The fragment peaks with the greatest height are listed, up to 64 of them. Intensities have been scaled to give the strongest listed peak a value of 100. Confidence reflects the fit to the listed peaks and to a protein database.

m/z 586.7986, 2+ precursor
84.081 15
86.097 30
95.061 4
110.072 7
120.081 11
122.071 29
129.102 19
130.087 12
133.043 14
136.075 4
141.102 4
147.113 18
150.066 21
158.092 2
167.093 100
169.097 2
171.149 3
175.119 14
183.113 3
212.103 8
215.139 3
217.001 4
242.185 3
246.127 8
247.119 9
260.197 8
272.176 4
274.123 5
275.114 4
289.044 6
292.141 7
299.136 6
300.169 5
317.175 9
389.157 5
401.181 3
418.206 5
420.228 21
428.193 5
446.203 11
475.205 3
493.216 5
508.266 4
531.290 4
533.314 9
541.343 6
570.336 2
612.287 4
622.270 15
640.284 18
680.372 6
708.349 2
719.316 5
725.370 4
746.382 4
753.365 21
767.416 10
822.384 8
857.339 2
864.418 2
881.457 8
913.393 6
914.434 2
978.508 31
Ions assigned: immonium K-NH3 84.081 | immonium L/I 86.097 | immonium H 110.072 | immonium F 120.081 | y_1-H2O 129.102 | y_1-NH3 130.087 | immonium C(cam) 133.043 | y_1 147.113 | a_1 167.093 | internal PN 212.103 | y_2-H2O 242.185 | internal IC[+57.0215]-CO 246.127 | y_2 260.197 | internal IC[+57.0215] 274.123 | b_2 292.141 | internal PNS 299.136 | b_3-NH3 389.157 | y_3 420.228 | internal PNSF 446.203 | b_4-H2O 475.205 | b_4 493.216 | y_4 533.314 | a_5 612.287 | b_5-H2O 622.270 | b_5 640.284 | internal PNSFIC[+57.0215] 719.316 | a_6 725.370 | b_6 753.365 | y_6 767.416 | y_7 881.457 | b_7 913.393 | y_8 978.508
What it could be:
#1 [+57.0215]-HPNSFIC[+57.0215]LK (0.75)
#2 H[+57.0215]PNSFIC[+57.0215]LK (0.15)
Observed mass: 1171.583 Da

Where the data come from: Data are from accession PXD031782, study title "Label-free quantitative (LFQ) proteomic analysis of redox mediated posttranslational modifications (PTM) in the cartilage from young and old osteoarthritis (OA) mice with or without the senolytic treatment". The biological material was derived from Mus musculus. Experimental condition: strain: C57BL/6; material: knee joint cartilage; health: osteoarthritis (anterior cruciate ligament transection). Digestion enzyme: trypsin. The spectra were recorded on Q Exactive HF.